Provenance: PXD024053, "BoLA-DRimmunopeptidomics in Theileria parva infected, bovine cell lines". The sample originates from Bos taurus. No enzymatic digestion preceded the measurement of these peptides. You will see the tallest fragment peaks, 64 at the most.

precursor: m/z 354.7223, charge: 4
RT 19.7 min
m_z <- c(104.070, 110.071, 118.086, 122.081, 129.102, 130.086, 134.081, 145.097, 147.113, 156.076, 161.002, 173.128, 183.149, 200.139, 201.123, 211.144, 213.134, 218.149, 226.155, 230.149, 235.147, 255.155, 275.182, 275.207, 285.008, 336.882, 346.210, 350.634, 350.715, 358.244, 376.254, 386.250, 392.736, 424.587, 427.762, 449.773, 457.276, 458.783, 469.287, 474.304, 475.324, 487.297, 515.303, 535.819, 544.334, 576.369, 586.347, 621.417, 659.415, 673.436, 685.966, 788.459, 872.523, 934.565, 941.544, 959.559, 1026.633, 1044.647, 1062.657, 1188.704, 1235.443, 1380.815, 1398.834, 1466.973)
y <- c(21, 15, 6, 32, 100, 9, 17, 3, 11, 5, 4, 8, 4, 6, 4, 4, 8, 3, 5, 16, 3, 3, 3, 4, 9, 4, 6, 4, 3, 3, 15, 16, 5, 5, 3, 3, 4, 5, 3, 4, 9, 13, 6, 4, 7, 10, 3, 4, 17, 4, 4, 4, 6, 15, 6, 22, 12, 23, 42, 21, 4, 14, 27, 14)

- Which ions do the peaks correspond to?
  147.113 (y1 +K) | 218.149 (y2 +A) | 474.304 (y4 +QK) | 673.436 (y6 +KA) | 872.523 (y8 +AQ) | 959.559 (y9 +S) | 544.334 (y10^2+ +K) | 1188.704 (y11 +T) | 535.819 (b10^2+) | 129.102 (y1-18) | 130.086 (y1-17) | 200.139 (y2-18) | 201.123 (y2-17) | 457.276 (y4-17) | 392.736 (y7-17^2+) | 941.544 (y9-18) | 586.347 (y11-17^2+) | 211.144 (b2-17) | 427.762 (b8-17^2+)

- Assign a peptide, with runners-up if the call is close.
  KVTKSAQKAQKAK
Probability correct: 99%

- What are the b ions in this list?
  b10.

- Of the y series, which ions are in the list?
  y1, y2, y4, y6, y8, y9, y10 and y11.